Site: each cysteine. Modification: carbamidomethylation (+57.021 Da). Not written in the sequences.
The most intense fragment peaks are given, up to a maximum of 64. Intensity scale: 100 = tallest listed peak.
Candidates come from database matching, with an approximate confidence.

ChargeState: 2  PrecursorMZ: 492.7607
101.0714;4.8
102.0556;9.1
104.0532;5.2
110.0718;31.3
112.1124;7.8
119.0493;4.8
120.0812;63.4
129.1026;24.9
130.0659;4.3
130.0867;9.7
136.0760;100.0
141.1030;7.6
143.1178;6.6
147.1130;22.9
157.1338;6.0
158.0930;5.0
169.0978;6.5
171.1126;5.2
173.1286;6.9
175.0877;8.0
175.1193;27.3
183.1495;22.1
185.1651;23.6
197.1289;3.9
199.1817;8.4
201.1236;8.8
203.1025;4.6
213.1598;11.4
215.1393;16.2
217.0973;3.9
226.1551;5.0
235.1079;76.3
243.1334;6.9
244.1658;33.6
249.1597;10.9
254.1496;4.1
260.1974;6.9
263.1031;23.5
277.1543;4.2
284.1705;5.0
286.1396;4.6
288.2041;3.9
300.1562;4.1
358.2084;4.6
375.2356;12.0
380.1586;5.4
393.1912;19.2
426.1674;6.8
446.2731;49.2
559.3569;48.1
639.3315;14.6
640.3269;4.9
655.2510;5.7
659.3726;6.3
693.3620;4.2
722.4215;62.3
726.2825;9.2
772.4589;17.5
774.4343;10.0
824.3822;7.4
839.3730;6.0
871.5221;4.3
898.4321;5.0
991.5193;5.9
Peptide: FDYLASLR (confidence 0.60); DFYALSLR (confidence 0.40)
More than one peptide fits the precursor and some of the fragments.
Peak identities, taking the likeliest candidate:
- 175.1193: y1
- 288.2041: y2
- 375.2356: y3
- 446.2731: y4
- 559.3569: y5
- 722.4215: y6
- 263.1031: b2
- 426.1674: b3
- 158.0930: y1-NH3
- 358.2084: y3-NH3
- 235.1079: a2
- 173.1286: int(SL-CO)
- 201.1236: int(SL)
- 249.1597: int(YL-CO)
- 277.1543: int(YL)
- 120.0812: imm. F
- 136.0760: imm. Y

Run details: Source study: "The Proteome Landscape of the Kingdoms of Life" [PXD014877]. Recorded for this sample: organism: Gallus gallus; fraction: high-pH fraction 7. Digestion enzyme: trypsin. Spectra were recorded on Q Exactive using HCD fragmentation.